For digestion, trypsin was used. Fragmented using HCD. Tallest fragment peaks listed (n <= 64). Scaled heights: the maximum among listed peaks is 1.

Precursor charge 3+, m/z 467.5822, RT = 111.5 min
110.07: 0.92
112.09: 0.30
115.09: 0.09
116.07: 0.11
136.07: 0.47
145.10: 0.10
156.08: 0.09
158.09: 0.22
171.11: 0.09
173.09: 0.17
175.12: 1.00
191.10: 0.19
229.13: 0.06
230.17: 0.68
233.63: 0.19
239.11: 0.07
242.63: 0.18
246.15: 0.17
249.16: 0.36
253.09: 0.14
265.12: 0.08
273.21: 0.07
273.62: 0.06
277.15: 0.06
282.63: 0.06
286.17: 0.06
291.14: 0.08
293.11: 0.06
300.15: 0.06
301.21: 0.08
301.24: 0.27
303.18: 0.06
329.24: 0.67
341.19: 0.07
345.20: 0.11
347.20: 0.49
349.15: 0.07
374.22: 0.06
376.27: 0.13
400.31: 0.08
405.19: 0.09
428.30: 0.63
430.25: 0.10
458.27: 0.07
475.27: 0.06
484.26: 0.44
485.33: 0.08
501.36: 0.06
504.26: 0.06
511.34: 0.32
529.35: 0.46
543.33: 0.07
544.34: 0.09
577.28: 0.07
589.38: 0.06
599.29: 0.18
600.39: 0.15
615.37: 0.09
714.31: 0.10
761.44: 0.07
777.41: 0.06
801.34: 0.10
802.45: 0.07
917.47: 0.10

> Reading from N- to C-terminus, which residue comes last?
The residue is arginine (R).

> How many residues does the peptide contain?
It has 11 residues.

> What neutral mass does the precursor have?
1399.725 Da, calculated as (m/z − 1.00728) × 3.

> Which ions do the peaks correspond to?
175.12: y1, 246.15: y2, 347.20: y3, 484.26: y4, 242.63: y4^2+, 599.29: y5, 300.15: y5^2+, 714.31: y6, 801.34: y7, 329.24: b1, 428.30: b2, 529.35: b3, 600.39: b4, 802.45: b6, 917.47: b7, 158.09: y1-NH3, 229.13: y2-NH3, 233.63: y4-H2O^2+, 291.14: y5-H2O^2+, 349.15: y6-NH3^2+, 511.34: b3-H2O, 301.24: a1, 400.31: a2, 501.36: a3, 145.10: int. TA-CO, 173.09: int. TA, 239.11: int. HT, 253.09: int. DH, 110.07: imm H, 112.09: imm R-NH3, 230.17: cleaved tag

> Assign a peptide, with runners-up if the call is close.
(tmt)-VVTASDDHTAR
Estimated confidence: 0.99
Could also be: -

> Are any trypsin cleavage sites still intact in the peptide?
Zero.